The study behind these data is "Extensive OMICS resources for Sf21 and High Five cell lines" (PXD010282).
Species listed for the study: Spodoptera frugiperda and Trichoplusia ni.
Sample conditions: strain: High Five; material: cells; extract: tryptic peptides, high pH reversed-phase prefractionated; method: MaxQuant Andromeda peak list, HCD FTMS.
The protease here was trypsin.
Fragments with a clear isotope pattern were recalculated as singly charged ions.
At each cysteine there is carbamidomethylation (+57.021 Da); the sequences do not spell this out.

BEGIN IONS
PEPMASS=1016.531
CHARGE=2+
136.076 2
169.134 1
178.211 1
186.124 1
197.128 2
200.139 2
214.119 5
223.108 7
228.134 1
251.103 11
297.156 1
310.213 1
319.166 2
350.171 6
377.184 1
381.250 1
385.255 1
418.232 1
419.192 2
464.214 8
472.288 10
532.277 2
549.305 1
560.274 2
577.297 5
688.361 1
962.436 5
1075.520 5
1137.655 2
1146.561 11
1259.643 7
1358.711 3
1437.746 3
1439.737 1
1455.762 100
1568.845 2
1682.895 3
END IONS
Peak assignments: 136.076 imm(Y), 169.134 int. PV-CO, 186.124 int. VN-CO, 197.128 int. PV, 200.139 int. NI-CO, 214.119 int. VN, 223.108 a2, 228.134 int. NI, 251.103 b2, 310.213 int. IPV, 350.171 b3, 377.184 int. YVN, 381.250 int. PVIA, 385.255 y3, 464.214 b4, 472.288 y4, 549.305 a5, 560.274 b5-NH3, 577.297 b5, 688.361 y6, 962.436 y8, 1075.520 y9, 1146.561 y10, 1259.643 y11, 1358.711 y12, 1437.746 y13-H2O, 1455.762 y13, 1568.845 y14, 1682.895 y15
Top candidate: SYVNIPVIALCNTDSPLR
ID confidence: 99%
Modifications: only the fixed ones
Calculated monoisotopic mass: 2031.0459 Da
Explained intensity: 94%
Cleavages seen: 12 of 17
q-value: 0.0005
Precursor neutral mass: 2031.047 Da
Peptide ends: one end was not made by the enzyme
Order not fixed by the main ion series: S1-Y2, C11-N12, T13-D14, P16-R18